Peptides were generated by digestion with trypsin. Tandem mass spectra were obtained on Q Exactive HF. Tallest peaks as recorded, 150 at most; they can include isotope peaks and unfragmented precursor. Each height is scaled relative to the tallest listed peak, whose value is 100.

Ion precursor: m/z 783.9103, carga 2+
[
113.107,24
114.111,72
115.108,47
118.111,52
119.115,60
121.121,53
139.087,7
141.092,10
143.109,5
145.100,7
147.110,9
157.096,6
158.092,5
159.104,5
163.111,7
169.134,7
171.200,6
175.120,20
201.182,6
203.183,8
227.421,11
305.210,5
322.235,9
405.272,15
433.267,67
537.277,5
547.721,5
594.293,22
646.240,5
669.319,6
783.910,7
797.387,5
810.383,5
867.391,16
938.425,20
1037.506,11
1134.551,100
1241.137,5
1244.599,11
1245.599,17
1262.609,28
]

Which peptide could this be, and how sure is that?
(itraq8)-QPVAGSEGAQYR
Reliability: very strong
Other candidates: n/a

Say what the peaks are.
y1: 175.12
y4: 537.28
y5: 594.29
y7: 810.38
y8: 867.39
y9: 938.43
y10: 1037.51
y11: 1134.55
b1: 433.27
y1-NH3: 158.09
a1: 405.27
prec 2+: 783.91
tag ion: 305.21
reporter: 113.11
reporter: 114.11
reporter: 115.11
reporter: 118.11
reporter: 119.12
reporter: 121.12

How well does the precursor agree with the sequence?
Theoretical m/z = 783.9125, thus error = -2.8 ppm.

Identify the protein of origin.
Testin (A0A8C2N5S8), residues 135 to 146; the same sequence is also encoded elsewhere (other genes: 2).

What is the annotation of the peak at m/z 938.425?
The peak at m/z 938.425 is assigned to y9, which represents the last 9 residues (AGSEGAQYR), charge 1+.

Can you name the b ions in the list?
b1.